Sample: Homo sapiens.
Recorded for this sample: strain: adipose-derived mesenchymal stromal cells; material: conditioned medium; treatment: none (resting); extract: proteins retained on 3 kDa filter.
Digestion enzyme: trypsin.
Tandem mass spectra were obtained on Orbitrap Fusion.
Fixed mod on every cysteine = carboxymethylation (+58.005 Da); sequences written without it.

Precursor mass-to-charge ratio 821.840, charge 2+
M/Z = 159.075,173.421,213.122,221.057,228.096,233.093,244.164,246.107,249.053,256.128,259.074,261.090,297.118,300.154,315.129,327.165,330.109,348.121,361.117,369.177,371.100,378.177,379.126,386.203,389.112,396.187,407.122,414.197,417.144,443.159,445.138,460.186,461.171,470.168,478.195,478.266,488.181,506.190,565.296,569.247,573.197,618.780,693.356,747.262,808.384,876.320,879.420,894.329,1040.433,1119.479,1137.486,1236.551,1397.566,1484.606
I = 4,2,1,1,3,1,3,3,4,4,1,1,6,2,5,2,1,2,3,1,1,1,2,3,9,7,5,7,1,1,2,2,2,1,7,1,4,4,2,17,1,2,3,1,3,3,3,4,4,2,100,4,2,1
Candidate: SASCVPCADQSSFPK (prob. 99%)
Modified residues: only the fixed ones
Formula: C67H103N17O27S2
Theoretical neutral mass: 1641.6651 Da
Matched intensity: 79%
Bond coverage: 11 of 14
Protein: Serotransferrin (TF, Q29443)
Location: 173-187
Specificity: one end was not made by the enzyme
Order not shown by the fragments: S1-A2, S12-F13, P14-K15
Peak labels:
159.08  b2
221.06  internal-SC-CO
228.10  b3-H2O
233.09  internal-CV-CO
244.16  y2
246.11  b3
249.05  internal-SC
259.07  internal-PC
261.09  internal-CV
315.13  internal-ADQ
330.11  internal-PCA
348.12  internal-SCV
379.13  a4
389.11  b4-H2O
407.12  b4
445.14  internal-PCAD
478.20  a5
478.27  y4
488.18  b5-H2O
506.19  b5
565.30  y5
569.25  y10(2+)
573.20  internal-PCADQ
618.78  y11(2+)
693.36  y6
808.38  y7
879.42  y8
1040.43  y9
1119.48  y10-H2O
1137.49  y10
1236.55  y11
1397.57  y12
1484.61  y13